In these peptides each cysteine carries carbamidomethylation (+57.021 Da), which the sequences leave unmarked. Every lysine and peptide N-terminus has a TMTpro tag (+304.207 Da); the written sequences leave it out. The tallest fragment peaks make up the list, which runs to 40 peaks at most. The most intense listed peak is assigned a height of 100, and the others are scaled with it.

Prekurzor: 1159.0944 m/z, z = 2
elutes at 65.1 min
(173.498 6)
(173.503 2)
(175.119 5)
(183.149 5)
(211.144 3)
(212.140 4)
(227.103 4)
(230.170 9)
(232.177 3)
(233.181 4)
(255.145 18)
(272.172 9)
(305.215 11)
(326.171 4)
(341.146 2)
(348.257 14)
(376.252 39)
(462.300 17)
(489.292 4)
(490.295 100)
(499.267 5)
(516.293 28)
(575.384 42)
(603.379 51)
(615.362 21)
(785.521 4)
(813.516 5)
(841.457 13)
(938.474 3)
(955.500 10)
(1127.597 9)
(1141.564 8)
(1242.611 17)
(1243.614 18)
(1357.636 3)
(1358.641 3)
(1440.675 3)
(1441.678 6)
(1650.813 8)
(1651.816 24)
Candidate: ANIPIM(ox)DTGENPEVPFPR (confident)
Mods: oxidation on M6 | Formula: C96[13C]7H162N24[15N]2O32S | Monoisotopic mass: 2316.1745 Da | Mass error: -0.1 ppm | Bond coverage: 13 of 17 | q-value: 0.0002 | Protein match: V-type proton ATPase 116 kDa subunit a 1 (Atp6v0a1, P25286) | Residues: 75-92 | Protein's organism: Rattus norvegicus | Measured neutral mass: 2316.174 Da | Order not shown by the fragments: P4-I5, G9-E10, P12-E13, P15-F16
Annotated peaks:
- 490.30: b2
- 603.38: b3
- 575.38: a3
- 376.25: b1
- 516.29: y4
- 615.36: y5
- 1243.61: y11 isotope
- 255.15: y2-NH3
- 1242.61: y11
- 462.30: a2
- 348.26: a1
- 841.46: y7
- 305.22: tag ion
- 955.50: y8
- 272.17: y2
- 1650.81: y15-CH4SO
- 1141.56: y10
- 183.15: int. IP-CO
- 175.12: y1
- 499.27: y4-NH3
- 813.52: b5
- 227.10: int. PE
- 326.17: int. PEV
- 785.52: a5
- 1358.64: y12 isotope
- 938.47: y8-NH3
- 211.14: int. IP
- 1440.68: y13-CH4SO
- 1357.64: y12
- 341.15: int. ENP

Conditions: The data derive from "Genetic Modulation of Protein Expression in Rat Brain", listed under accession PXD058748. Derived from Rattus norvegicus. The sample: material: whole brain. Cleavage enzyme: trypsin. Measured on Orbitrap Fusion (HCD).